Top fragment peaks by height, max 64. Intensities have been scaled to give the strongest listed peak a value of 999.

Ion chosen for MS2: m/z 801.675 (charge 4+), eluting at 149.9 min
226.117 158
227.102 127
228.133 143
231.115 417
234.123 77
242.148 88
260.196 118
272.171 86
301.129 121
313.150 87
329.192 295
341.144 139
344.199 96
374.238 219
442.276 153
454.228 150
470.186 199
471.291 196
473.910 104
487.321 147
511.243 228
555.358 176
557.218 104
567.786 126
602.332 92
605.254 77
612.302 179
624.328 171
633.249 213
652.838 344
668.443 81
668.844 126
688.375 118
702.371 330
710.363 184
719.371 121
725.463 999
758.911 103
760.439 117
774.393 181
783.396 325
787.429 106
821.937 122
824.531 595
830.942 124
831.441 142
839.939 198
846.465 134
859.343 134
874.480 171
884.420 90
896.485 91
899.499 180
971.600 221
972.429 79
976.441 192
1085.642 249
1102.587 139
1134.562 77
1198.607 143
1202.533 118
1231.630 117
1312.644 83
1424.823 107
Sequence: HYLDQLNHILGVLGSPSQEDLNC(cam)IINLK
P(correct): 90%
Formula: C141H227N39O44S | Share of listed intensity explained: 30% | Bond coverage: 17 of 27 | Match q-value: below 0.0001 | Source protein: Mitogen-activated protein kinase (MAPK3, A0A671UCI2) | Residues: 262-289 | Order taken from the database: H1-Y2, L3-N7, P16-Q18, D20-L21, C23-I24, L27-K28
Peaks accounted for:
260.196 → y2
374.238 → y3
487.321 → y4
760.439 → y6
874.480 → y7
1102.587 → y9
1231.630 → y10
301.129 → b2
884.420 → b7
511.243 → b8++
1134.562 → b9
567.786 → b9++
624.328 → b10++
652.838 → b11++
702.371 → b12++
758.911 → b13++
787.429 → b14++
830.942 → b15++
821.937 → b15-H2O++
313.150 → int PSQ
557.218 → int PSQED
831.441 → b15++ iso1

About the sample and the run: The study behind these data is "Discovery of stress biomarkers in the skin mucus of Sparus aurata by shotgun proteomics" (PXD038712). The specimen is from Sparus aurata. Sample details: material: skin mucus; treatment: hypoxia. Enzyme: trypsin. Acquisition instrument: Q Exactive.